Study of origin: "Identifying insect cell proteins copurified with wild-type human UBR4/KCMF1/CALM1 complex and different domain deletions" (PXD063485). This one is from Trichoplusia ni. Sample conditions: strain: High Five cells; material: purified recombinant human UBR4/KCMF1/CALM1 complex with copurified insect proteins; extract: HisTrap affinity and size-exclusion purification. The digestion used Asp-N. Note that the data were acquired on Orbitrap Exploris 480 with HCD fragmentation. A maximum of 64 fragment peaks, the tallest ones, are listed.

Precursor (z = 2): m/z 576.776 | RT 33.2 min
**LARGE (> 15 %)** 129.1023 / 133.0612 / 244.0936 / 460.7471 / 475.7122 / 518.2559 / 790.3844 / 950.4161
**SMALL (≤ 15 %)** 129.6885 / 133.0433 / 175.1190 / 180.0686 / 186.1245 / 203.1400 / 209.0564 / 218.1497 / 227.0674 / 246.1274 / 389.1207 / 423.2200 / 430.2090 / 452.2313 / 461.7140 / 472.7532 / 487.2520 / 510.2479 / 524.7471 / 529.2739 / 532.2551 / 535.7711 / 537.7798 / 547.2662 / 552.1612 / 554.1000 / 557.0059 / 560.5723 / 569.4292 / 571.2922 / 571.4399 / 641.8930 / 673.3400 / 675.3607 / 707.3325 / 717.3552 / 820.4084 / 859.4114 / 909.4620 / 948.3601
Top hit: DQFRKDC(cam)IA
Confidence: 0.99
Molecular formula: C48H77N15O16S
Backbone bonds with an ion: 6 of 8
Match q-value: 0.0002
From protein: Biorientation of chromosomes in cell division protein 1-like 1 isoform X1 (LOC113494958, A0A7E5VM79)
Measured neutral mass: 1151.537 Da
Labelled peaks: 133.04 is imm C(cam), 203.14 is y2, 227.07 is b2-NH3, 244.09 is b2, 475.71 is b7^2, 532.26 is b8^2, 547.27 is b4, 675.36 is b5, 790.38 is b6, 909.46 is y7, 950.42 is b7